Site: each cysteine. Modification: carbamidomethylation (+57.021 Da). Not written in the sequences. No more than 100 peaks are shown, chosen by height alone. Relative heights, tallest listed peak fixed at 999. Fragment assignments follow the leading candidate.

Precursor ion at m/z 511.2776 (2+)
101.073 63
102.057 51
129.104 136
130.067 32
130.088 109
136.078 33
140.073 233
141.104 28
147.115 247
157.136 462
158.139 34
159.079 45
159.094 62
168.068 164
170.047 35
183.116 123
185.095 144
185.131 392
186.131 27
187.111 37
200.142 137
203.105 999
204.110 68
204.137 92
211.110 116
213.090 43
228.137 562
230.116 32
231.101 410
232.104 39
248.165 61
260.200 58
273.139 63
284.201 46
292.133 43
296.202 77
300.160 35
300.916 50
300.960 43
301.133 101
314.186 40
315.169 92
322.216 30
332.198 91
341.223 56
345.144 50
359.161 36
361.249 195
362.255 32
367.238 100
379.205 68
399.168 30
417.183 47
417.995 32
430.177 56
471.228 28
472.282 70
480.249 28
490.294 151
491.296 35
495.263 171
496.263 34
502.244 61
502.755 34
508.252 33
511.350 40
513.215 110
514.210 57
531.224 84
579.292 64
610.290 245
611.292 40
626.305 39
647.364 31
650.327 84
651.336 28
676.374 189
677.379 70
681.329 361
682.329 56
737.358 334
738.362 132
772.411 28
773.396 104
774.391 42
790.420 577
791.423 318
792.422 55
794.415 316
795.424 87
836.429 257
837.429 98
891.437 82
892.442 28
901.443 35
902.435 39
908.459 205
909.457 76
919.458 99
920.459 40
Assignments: y1 = 147.115 | y2 = 204.137 | y3 = 332.198 | y4 = 495.263 | y5 = 610.290 | y6 = 681.329 | y7 = 794.415 | y8 = 908.459 | b2 = 228.137 | b3 = 341.223 | y1-H2O = 129.104 | y1-NH3 = 130.088 | y2-NH3 = 187.111 | y3-H2O = 314.186 | y3-NH3 = 315.169 | y8-NH3 = 891.437 | b2-NH3 = 211.110 | a2 = 200.142 | internal LAD = 300.160 | immonium Q = 101.073 | immonium Y = 136.078 | y4 isotope = 496.263 | y5 isotope = 611.292 | y6 isotope = 682.329 | y7 isotope = 795.424 | y8-NH3 isotope = 892.442 | y8 isotope = 909.457
Candidate sequences:
1) INLADYQGK (secure)
Modified residues: none
Chemical formula: C45H72N12O15
Theoretical neutral mass: 1020.5240 Da
Precursor error: +16.3 ppm
Share of listed intensity explained: 31%
Cleavages seen: 8 of 8
Source protein: Thiol peroxidase (tpx, A0AAW9K8T2)
Location: 36-44
Order not fixed by the main ion series: none
Probable second peptide in the scan: ALVSAAEMTK, 2+, precursor 510.78. Ions: b2 = 185.131 | y2 = 248.165 | b3 = 284.201 | y3 = 379.205 | y4 = 508.252 | y5 = 579.292 | y6 = 650.327 | y7 = 737.358 | b8 = 773.396 | y8 = 836.429

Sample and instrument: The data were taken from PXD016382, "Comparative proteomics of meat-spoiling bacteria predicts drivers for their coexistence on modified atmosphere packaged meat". Sample conditions: material: bacterial cells; medium: meat simulation medium; time: exponential growth phase. Cleavage enzyme: trypsin. MS2 spectra: HCD, acquired on Q Exactive HF-X.